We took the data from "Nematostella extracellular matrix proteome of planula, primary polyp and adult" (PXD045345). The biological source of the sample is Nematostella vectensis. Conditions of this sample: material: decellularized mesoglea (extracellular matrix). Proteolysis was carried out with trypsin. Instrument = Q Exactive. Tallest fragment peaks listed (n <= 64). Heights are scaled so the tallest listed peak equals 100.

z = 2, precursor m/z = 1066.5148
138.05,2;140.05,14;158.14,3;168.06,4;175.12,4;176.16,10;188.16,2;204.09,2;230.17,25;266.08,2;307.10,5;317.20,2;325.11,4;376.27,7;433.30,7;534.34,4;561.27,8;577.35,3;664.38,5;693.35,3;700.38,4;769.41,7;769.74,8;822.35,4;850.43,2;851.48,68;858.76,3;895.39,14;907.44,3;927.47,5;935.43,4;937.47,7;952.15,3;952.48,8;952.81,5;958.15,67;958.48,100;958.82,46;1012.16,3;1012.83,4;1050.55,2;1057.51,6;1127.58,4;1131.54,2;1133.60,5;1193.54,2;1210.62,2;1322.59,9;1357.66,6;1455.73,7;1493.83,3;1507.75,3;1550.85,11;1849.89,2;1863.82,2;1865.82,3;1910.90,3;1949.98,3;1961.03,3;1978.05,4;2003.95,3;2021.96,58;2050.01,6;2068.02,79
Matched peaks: [(230.17, "tag ion"), (317.20, "b1"), (376.27, "y1"), (433.30, "y2"), (561.27, "b3"), (577.35, "y4"), (664.38, "y5"), (822.35, "b5"), (907.44, "a6"), (935.43, "b6"), (937.47, "y8"), (1050.55, "y9"), (1057.51, "parent-H2O^2+"), (1133.60, "y10-CH4SO"), (1507.75, "y13-CH4SO")]
Rank 1: [TMT6plex]-SEDTC[Carbamidomethyl]IM[Oxidation]ISGESGSGK[TMT6plex] - 90%
Modified residues: a TMT 6/10/11-plex tag on the N-terminus, carbamidomethylation on C5, oxidation on M7 and a TMT 6/10/11-plex tag on K16; Calculated mass: 2131.0179 Da; Precursor mass error: -1.3 ppm; Intensity explained: 13%